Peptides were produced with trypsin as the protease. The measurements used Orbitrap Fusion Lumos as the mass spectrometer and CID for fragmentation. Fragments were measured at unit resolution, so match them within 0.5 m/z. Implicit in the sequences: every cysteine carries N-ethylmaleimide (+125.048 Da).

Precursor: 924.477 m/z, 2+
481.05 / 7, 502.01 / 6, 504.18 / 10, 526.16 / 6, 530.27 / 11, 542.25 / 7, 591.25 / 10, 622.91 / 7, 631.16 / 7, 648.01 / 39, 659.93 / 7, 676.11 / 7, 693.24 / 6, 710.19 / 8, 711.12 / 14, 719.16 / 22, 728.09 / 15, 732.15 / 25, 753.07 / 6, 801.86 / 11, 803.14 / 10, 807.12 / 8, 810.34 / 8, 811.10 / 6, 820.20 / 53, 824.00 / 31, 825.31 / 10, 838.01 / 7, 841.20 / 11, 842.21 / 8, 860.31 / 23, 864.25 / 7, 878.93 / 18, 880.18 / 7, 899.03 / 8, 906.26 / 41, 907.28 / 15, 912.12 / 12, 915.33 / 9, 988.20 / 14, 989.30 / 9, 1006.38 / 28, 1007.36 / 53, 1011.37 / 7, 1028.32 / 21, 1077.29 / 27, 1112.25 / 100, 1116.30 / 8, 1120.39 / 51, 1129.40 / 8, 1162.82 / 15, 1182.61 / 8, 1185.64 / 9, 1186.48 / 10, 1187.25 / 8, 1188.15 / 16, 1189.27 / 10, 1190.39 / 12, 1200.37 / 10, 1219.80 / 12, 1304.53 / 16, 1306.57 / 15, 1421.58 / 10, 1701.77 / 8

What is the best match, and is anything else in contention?
LNQADSVIFQTENQLK
Probability correct: 99%

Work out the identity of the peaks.
y4 (502.01); y8++ (504.18); b5 (542.25); y5 (631.16); b7-H2O (710.19); b7-NH3 or y12++ (711.12); b7 (728.09); y6 (732.15); y14-H2O++ (801.86); b8 (841.20); y7 (860.31); precursor-H2O++ (915.33); b9 (988.20); b9 M+1 (989.30); y8 (1007.36); b10 (1116.30); y9 (1120.39); b11-NH3 (1200.37); y11 (1306.57); y12 (1421.58); b15 (1701.77)

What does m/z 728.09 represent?
m/z 728.09, ion b7, the first 7 residues (LNQADSV), charge 1+.